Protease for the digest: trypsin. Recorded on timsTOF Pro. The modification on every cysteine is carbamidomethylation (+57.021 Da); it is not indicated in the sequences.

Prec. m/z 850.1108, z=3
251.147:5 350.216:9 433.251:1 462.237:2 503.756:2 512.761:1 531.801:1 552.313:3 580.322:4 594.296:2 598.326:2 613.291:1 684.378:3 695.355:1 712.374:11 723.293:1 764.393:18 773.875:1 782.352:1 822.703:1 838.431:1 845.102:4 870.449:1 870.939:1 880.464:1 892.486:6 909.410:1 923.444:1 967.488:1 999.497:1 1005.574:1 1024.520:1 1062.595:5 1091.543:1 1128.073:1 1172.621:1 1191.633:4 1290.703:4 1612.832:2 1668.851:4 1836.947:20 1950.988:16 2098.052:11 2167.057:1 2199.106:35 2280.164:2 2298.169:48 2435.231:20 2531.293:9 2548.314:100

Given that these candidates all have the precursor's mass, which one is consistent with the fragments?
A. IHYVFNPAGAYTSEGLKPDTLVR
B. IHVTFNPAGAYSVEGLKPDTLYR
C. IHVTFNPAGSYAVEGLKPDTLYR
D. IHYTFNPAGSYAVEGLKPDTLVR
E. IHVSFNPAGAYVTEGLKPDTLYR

C (IHVTFNPAGSYAVEGLKPDTLYR). Matching b and y ions: 4 for A, 21 for B, 23 for C, 3 for D and 14 for E.

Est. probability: 0.99
Interpreted peaks:
| m/z | ion |
|---|---|
| 251.15 | b2 |
| 350.22 | b3 |
| 433.25 | b4-H2O |
| 462.24 | int. VTFN |
| 503.76 | b10-H2O++ |
| 512.76 | b10++ |
| 531.80 | y9++ |
| 552.31 | y4 |
| 580.32 | b5-H2O |
| 594.30 | b11++ |
| 684.38 | a6 |
| 695.36 | b6-NH3 |
| 712.37 | b6 |
| 764.39 | y6 |
| 870.45 | y16++ |
| 880.46 | b8 |
| 892.49 | y7 |
| 967.49 | y18-NH3++ |
| 1005.57 | y8 |
| 1024.52 | b10 |
| 1062.60 | y9 |
| 1091.54 | y20-NH3++ |
| 1191.63 | y10 |
| 1290.70 | y11 |
| 1668.85 | y15 |
| 1836.95 | y17 |
| 1950.99 | y18 |
| 2098.05 | b20 |
| 2199.11 | y20 |
| 2280.16 | y21-H2O |
| 2298.17 | y21 |
| 2435.23 | y22 |
| 2548.31 | parent |